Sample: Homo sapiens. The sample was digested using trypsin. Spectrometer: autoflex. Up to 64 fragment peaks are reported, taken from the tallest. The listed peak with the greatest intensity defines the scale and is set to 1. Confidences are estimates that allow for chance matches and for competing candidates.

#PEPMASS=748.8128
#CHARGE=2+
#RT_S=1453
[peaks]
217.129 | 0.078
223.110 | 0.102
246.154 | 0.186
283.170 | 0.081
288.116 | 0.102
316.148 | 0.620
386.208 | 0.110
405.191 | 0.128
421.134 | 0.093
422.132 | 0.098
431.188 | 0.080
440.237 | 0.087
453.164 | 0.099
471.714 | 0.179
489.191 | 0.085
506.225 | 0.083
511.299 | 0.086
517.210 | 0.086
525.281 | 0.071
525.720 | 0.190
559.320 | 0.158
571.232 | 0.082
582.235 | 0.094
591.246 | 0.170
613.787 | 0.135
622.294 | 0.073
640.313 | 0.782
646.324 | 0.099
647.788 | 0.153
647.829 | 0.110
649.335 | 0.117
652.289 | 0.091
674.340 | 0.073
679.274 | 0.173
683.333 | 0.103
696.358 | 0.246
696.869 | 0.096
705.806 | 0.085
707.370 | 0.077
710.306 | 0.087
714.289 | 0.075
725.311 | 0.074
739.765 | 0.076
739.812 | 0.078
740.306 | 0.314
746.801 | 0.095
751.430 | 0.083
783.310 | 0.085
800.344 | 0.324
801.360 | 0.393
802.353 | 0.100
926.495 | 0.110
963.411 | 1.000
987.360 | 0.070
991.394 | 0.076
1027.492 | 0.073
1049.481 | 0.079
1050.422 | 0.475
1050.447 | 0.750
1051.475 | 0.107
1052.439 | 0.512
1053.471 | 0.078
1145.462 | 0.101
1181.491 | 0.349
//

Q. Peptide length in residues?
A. It has 12 residues.

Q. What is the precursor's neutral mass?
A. Using (m/z − 1.00728) × 2, the mass is 1495.611 Da.

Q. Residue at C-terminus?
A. R (arginine).

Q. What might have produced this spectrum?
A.
  SDLMSYC(+57.02)EQHAR (99%)

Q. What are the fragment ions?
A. 963.41 y7 | 640.31 y5 | 1050.45 y8 | 316.15 b3 | 1181.49 y9 | 800.34 y6 | 740.31 parent-NH3^2 | 525.72 y8^2 | 246.15 y2 | 679.27 b6-H2O | 591.25 y9^2 | 647.79 y10^2 | 582.24 y9-H2O^2 | 517.21 y8-NH3^2 | 783.31 y6-NH3 | 739.81 parent-H2O^2 | 622.29 y5-H2O

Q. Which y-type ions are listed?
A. y2, y5, y6, y7, y8, y9 and y10.

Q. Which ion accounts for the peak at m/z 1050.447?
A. Peak m/z 1050.447 -> y8: the last 8 residues (SYCEQHAR), charge 1+.

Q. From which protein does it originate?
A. Guanine nucleotide-binding protein G(I)/G(S)/G(O) subunit gamma-7 (GNG7, O60262), residues 33 to 44.

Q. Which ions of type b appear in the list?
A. b3.